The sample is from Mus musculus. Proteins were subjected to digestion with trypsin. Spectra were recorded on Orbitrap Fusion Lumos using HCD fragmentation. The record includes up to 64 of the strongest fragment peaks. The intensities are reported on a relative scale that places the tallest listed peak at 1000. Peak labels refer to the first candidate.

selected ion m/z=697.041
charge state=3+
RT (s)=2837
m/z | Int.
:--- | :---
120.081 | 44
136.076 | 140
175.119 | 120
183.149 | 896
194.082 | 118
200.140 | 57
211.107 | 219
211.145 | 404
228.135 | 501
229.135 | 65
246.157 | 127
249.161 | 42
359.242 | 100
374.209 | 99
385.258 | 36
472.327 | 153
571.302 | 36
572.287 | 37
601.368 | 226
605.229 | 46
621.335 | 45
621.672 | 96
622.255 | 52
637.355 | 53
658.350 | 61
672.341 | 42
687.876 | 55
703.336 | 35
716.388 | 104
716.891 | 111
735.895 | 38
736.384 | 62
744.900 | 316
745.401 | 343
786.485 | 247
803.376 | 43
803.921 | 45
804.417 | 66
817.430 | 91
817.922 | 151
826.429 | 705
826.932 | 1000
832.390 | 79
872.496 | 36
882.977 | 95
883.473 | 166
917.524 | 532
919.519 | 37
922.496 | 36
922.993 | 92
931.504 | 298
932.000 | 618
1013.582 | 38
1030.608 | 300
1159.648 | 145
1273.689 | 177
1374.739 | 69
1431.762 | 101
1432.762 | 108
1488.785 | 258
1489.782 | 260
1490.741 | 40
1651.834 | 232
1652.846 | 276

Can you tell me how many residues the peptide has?
It has 18 residues.

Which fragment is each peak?
175.119 is y1; 246.157 is y2; 359.242 is y3; 472.327 is y4; 601.368 is y5; 786.485 is y6; 917.524 is y7; 1030.608 is y8; 1159.648 is y9; 1273.689 is y10; 637.355 is y10++; 1374.739 is y11; 687.876 is y11++; 1431.762 is y12; 716.388 is y12++; 1488.785 is y13; 744.900 is y13++; 1651.834 is y14; 826.429 is y14++; 882.977 is y15++; 931.504 is y16++; 621.335 is y16+++; 228.135 is b2; 658.350 is b6; 922.496 is b16++; 1013.582 is y8-NH3; 735.895 is y13-H2O++; 736.384 is y13-NH3++; 817.430 is y14-H2O++; 817.922 is y14-NH3++; 922.993 is y16-NH3++; 211.107 is b2-NH3; 200.140 is a2; 183.149 is int. PI-CO; 211.145 is int. PI; 374.209 is int. PIY; 136.076 is immonium Y; 621.672 is y16+++ iso1; 716.891 is y12++ iso1; 745.401 is y13++ iso1; 826.932 is y14++ iso1; 883.473 is y15++ iso1; 932.000 is y16++ iso1; 1432.762 is y12 iso1; 1489.782 is y13 iso1; 1652.846 is y14 iso1

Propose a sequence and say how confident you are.
  VQPIYGGTNEIMK[Carbamidomethyl]ELIAR: probable